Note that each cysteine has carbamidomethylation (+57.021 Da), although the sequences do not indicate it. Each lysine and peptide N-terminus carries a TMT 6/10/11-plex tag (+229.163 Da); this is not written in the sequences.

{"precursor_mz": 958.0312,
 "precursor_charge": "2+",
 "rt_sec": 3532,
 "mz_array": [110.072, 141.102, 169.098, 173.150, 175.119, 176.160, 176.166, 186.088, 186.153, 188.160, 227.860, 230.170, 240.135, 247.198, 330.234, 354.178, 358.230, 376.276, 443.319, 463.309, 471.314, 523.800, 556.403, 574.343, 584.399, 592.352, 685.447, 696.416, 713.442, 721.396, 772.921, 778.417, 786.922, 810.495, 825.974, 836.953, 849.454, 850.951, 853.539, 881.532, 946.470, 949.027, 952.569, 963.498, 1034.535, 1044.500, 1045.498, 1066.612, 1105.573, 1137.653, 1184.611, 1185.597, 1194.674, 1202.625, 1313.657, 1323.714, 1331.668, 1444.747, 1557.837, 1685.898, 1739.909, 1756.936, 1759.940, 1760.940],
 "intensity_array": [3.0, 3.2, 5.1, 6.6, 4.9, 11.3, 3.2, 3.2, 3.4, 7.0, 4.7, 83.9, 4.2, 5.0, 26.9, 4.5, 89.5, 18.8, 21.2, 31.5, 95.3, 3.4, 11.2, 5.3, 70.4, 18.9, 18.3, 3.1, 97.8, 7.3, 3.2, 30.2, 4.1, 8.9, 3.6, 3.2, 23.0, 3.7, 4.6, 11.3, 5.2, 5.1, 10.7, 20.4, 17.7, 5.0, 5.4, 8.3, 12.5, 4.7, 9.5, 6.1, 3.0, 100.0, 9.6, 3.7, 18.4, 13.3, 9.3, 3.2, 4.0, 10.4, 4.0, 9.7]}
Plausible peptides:
* QLLEPAANAGEESK [almost certain]
Monoisotopic mass: 1914.0464 Da
Matched intensity: 89%
From protein: LD45607p (CG31879, Q7KTG0)
Position in protein: 550-563
Neutral mass: 1914.048 Da
Annotation: 141.102 int PA-CO | 169.098 int PA | 186.088 int AN | 230.170 whole tag | 240.135 int PAA | 330.234 a1 | 354.178 int PAAN | 358.230 b1 | 376.276 y1 | 443.319 a2 | 463.309 y2 | 471.314 b2 | 556.403 a3 | 574.343 y3-H2O | 584.399 b3 | 592.352 y3 | 685.447 a4 | 696.416 b4-NH3 | 713.442 b4 | 721.396 y4 | 778.417 y5 | 810.495 b5 | 849.454 y6 | 853.539 a6 | 881.532 b6 | 946.470 y7-NH3 | 949.027 prec-H2O++ | 952.569 b7 | 963.498 y7 | 1034.535 y8 | 1066.612 b8 | 1105.573 y9 | 1137.653 b9 | 1184.611 y10-H2O | 1185.597 y10-NH3 | 1194.674 b10 | 1202.625 y10 | 1313.657 y11-H2O | 1323.714 b11 | 1331.668 y11 | 1444.747 y12 | 1557.837 y13

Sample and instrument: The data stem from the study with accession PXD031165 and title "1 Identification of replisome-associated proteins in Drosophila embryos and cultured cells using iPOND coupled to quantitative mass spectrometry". This one is from Drosophila melanogaster. The sample: extract: iPOND streptavidin pull-down of EdU-labelled nascent chromatin; multiplexed conditions: EdU pulse and thymidine chase replicates. The protein sample was treated with trypsin for digestion. Fragmentation was done with HCD.